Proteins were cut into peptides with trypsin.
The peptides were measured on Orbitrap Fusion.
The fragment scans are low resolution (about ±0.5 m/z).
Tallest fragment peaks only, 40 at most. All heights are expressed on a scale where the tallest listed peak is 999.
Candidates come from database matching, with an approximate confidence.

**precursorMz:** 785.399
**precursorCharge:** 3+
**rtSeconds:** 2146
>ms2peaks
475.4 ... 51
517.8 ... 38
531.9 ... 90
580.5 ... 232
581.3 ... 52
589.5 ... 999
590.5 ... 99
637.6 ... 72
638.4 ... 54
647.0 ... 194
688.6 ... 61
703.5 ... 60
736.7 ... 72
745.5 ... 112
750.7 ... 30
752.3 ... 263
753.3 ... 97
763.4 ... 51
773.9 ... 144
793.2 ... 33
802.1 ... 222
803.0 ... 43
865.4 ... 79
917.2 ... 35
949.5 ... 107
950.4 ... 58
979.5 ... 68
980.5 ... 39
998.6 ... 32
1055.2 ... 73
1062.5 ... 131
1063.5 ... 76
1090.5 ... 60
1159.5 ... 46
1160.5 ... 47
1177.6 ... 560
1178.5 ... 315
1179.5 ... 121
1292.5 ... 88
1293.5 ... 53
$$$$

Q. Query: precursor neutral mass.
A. The calculation (m/z − 1.00728) × 3 returns 2353.175 Da.

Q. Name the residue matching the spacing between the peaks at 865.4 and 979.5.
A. Taking the difference yields 114.1, in agreement with asparagine (N), residue mass 114.0.

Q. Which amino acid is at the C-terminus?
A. Arginine [R].

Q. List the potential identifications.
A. WVLHNIGEIDPTNIDDYIAR
Assignment confidence: firm, 99%
Close rivals: n/a

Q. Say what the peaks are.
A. {"475.4": "b8^2+", "531.9": "b9^2+", "580.5": "b10-18^2+ or y10-18^2+", "589.5": "y10^2+ or b10^2+", "647.0": "y11^2+", "688.6": "b12^2+", "703.5": "y12^2+", "745.5": "b13^2+ or b6-18", "752.3": "y6", "753.3": "y6 M+1", "763.4": "b6", "802.1": "b14^2+", "865.4": "y7", "917.2": "b16^2+", "949.5": "b8", "950.4": "b8 M+1", "979.5": "y8", "980.5": "y8 M+1", "998.6": "b17^2+", "1055.2": "b18^2+", "1062.5": "b9", "1090.5": "b19^2+", "1177.6": "y10 or b10", "1292.5": "y11", "1293.5": "y11 M+1"}

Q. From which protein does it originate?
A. NADH dehydrogenase (B2M23_16040, A0AAC9W4I4), residues 116 to 135; the same sequence is also encoded elsewhere (other genes: 2).

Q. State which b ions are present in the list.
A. b6, b8, b9, b12, b14, b16, b17, b18 and b19.

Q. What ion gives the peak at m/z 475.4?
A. Assignment for m/z 475.4: b8^2+, i.e. the first 8 residues (WVLHNIGE), charge 2+.